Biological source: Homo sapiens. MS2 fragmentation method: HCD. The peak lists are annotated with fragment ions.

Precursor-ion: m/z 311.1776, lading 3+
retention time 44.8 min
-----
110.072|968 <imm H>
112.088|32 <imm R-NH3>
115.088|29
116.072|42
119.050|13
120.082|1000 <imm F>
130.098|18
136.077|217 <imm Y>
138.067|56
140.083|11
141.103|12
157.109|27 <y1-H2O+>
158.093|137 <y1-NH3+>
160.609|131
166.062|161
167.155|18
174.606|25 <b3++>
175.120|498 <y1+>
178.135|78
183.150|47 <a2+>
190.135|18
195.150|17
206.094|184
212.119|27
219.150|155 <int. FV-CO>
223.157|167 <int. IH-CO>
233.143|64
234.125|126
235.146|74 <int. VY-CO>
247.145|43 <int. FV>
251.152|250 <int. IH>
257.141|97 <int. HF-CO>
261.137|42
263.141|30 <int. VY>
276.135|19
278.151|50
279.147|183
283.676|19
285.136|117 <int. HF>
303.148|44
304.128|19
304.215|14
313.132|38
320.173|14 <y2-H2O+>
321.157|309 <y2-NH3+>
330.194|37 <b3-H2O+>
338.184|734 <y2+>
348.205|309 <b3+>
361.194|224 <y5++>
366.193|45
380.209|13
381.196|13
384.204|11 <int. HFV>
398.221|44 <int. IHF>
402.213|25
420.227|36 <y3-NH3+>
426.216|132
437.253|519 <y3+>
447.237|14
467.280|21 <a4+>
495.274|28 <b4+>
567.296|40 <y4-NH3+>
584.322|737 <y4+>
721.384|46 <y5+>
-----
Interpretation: PIHFVYR
Confidence: high
Elemental formula: C46H66N12O9 | Theoretical neutral mass: 930.5076 Da | Precursor mass error: +3.6 ppm | Share of listed intensity explained: 81% | Cleavages seen: 5 of 6 | Source protein: Centrosomal protein of 76 kDa (CEP76, Q8TAP6) | Measured neutral mass: 930.511 Da